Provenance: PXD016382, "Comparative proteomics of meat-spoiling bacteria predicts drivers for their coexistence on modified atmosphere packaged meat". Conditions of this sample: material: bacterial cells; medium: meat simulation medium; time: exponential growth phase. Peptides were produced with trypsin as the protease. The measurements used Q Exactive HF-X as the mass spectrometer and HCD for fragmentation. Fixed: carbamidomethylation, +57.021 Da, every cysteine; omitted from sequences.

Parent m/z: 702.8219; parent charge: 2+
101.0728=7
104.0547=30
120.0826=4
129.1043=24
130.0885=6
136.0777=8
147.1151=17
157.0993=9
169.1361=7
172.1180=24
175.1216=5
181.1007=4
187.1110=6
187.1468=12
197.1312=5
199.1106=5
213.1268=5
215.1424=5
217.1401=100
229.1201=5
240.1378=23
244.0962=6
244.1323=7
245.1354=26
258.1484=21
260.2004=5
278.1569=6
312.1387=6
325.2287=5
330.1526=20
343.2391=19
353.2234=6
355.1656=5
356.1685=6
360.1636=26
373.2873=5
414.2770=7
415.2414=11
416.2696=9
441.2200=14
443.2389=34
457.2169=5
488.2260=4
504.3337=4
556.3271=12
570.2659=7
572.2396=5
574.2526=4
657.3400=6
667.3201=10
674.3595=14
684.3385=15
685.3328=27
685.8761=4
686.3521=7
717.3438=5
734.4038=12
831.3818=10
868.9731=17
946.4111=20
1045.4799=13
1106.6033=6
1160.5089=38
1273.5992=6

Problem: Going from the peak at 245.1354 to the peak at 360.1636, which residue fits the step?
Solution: The gap amounts to 115.0282; the matching residue is aspartate (D) at residue mass 115.0269.

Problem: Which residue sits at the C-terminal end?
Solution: K, lysine.

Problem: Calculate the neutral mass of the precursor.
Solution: 1403.629 Da, i.e. (m/z − 1.00728) × 2.

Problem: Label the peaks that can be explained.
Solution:
y1 +K: 147.1151
y2 +M: 278.1569
y3 +Y: 441.2200
y4 +E: 570.2659
y5 +F: 717.3438
y6 +N: 831.3818
y7 +N[Deamidated]: 946.4111
y8 +V: 1045.4799
y9 +D: 1160.5089
y10 +L: 1273.5992
b2 +ML: 245.1354
b3 +D: 360.1636
y1-18: 129.1043
y1-17: 130.0885
y9-17^2: 572.2396
a2: 217.1401
int. LD: 229.1201
M immonium: 104.0547
F immonium: 120.0826
Y immonium: 136.0777

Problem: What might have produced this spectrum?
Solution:
- MLDVN[Deamidated]NFEYMK | strong